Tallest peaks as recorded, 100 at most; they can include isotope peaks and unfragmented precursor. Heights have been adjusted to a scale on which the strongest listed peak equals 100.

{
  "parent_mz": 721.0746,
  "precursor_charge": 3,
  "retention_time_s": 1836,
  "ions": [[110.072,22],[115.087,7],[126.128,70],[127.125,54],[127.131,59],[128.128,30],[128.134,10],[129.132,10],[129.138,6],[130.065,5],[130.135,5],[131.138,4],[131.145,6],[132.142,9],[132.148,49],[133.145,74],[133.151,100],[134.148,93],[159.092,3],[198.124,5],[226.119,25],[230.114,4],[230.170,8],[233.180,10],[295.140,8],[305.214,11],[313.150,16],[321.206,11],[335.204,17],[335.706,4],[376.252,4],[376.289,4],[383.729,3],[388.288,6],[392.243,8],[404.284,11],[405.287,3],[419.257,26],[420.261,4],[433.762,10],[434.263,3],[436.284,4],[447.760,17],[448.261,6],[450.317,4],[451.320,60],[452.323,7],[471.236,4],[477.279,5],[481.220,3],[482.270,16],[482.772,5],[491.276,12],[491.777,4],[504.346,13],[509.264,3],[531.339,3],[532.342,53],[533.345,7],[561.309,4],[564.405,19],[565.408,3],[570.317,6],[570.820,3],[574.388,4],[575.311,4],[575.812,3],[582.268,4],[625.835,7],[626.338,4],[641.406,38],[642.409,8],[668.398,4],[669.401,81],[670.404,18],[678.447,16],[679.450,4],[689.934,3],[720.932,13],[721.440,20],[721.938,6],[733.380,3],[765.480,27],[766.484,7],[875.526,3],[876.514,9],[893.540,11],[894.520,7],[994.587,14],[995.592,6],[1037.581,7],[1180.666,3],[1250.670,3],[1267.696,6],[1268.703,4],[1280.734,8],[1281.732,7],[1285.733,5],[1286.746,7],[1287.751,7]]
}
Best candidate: (tmtpro)-NLHPQSWTQSNIK(tmtpro)
Probability: 0.99
Formula: C84[13C]14H155N23[15N]4O27 | Theoretical neutral mass: 2160.1937 Da | From protein: Leucine--tRNA ligase, mitochondrial (LARS2, Q15031) | Taxon: Homo sapiens | Order not fixed by the main ion series: none
Fragment ions: 451.320 -> y1 | 564.405 -> y2 | 678.447 -> y3 | 765.480 -> y4 | 893.540 -> y5 | 994.587 -> y6 | 1180.666 -> y7 | 1267.696 -> y8 | 419.257 -> b1 | 532.342 -> b2 | 669.401 -> b3 | 335.204 -> b3^2+ | 383.729 -> b4^2+ | 894.520 -> b5 | 447.760 -> b5^2+ | 491.276 -> b6^2+ | 875.526 -> y5-H2O | 482.270 -> b6-H2O^2+ | 575.311 -> b7-H2O^2+ | 1250.670 -> b8-H2O | 625.835 -> b8-H2O^2+ | 733.380 -> b10-H2O^2+ | 504.346 -> a2 | 641.406 -> a3 | 198.124 -> internal-PQ-CO | 226.119 -> internal-PQ | 230.114 -> internal-TQ | 295.140 -> internal-PQS-H2O | 313.150 -> internal-PQS | 110.072 -> H immonium | 159.092 -> W immonium | 305.214 -> intact tag | 126.128 -> reporter | 127.125 -> reporter | 127.131 -> reporter | 128.128 -> reporter | 128.134 -> reporter | 129.132 -> reporter | 129.138 -> reporter | 130.135 -> reporter | 131.138 -> reporter | 131.145 -> reporter | 132.142 -> reporter | 132.148 -> reporter | 133.145 -> reporter | 133.151 -> reporter | 134.148 -> reporter | 335.706 -> b3^2+ 13C | 420.261 -> b1 13C | 448.261 -> b5^2+ 13C | 452.323 -> y1 13C | 482.772 -> b6-H2O^2+ 13C | 491.777 -> b6^2+ 13C | 533.345 -> b2 13C | 565.408 -> y2 13C | 575.812 -> b7-H2O^2+ 13C | 626.338 -> b8-H2O^2+ 13C | 642.409 -> a3 13C | 670.404 -> b3 13C | 679.450 -> y3 13C | 766.484 -> y4 13C | 995.592 -> y6 13C | 1268.703 -> y8 13C

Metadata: The sample under study is from Homo sapiens. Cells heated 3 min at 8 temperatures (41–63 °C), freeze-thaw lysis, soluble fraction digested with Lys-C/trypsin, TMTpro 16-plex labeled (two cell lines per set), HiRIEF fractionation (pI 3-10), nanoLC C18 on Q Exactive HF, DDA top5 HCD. Digestion of the proteins employed trypsin. Which instrument and fragmentation? Q Exactive HF and HCD.